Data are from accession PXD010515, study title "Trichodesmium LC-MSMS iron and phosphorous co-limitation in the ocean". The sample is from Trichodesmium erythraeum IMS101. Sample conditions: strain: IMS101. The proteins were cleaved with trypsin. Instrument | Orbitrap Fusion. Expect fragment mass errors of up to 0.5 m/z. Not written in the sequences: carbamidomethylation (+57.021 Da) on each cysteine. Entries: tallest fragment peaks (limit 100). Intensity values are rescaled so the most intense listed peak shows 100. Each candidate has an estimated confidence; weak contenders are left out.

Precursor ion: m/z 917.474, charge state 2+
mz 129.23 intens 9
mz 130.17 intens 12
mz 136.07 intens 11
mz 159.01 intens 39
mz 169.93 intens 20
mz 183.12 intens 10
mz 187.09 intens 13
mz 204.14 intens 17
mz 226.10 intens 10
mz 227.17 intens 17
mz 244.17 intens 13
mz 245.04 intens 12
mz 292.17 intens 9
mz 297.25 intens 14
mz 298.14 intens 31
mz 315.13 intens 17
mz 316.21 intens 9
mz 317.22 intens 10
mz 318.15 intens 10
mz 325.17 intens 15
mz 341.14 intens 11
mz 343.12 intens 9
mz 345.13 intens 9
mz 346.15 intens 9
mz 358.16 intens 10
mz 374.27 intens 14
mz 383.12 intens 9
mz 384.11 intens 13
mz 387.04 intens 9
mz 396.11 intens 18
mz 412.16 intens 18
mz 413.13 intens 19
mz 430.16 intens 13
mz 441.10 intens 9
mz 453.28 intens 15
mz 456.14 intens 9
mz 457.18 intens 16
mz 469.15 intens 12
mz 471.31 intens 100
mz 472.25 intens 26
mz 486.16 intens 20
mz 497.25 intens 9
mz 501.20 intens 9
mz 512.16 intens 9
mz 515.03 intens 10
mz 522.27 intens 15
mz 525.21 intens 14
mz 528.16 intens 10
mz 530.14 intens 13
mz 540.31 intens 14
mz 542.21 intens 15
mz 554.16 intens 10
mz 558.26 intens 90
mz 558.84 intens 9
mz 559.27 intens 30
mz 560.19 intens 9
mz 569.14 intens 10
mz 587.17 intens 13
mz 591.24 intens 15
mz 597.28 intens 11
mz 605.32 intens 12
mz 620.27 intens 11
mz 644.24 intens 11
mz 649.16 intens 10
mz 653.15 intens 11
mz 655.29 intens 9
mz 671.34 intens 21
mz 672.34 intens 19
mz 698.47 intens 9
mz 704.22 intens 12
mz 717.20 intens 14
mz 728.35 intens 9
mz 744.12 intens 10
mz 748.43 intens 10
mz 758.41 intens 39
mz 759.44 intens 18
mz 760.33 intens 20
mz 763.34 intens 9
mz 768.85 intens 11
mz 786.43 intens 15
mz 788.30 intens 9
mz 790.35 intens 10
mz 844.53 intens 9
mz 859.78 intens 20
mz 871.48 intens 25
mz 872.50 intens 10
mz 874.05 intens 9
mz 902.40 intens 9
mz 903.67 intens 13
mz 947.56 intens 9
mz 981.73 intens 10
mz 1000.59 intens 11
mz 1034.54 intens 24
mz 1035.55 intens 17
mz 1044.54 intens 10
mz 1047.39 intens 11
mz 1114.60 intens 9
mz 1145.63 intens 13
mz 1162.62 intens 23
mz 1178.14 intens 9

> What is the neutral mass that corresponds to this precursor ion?
A neutral mass of 1832.933 Da follows from (m/z − 1.00728) × 2.

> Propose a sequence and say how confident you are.
WQDELQYLSISPGGLK (99%)

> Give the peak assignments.
136.07: immonium Y, 298.14: b2-NH3, 315.13: b2, 317.22: y3, 374.27: y4, 412.16: b3-H2O, 413.13: b3-NH3, 430.16: b3, 453.28: y5-H2O, 471.31: y5, 472.25: y5+i, 540.31: y6-H2O, 542.21: b4-NH3, 558.26: y6, 644.24: a5, 655.29: b5-NH3, 671.34: y7, 758.41: y8, 759.44: y8+i, 871.48: y9, 872.50: y9+i, 1034.54: y10, 1035.55: y10+i, 1162.62: y11

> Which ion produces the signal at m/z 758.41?
The annotation at m/z 758.41 is y8, which stands for the last 8 residues (SISPGGLK), charge 1+.

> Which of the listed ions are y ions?
y3, y4, y5, y6, y7, y8, y9, y10 and y11.

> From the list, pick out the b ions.
b2 and b3.

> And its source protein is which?
Methyltransferase type 11 (Tery_0686, Q118F1), residues 151 to 166.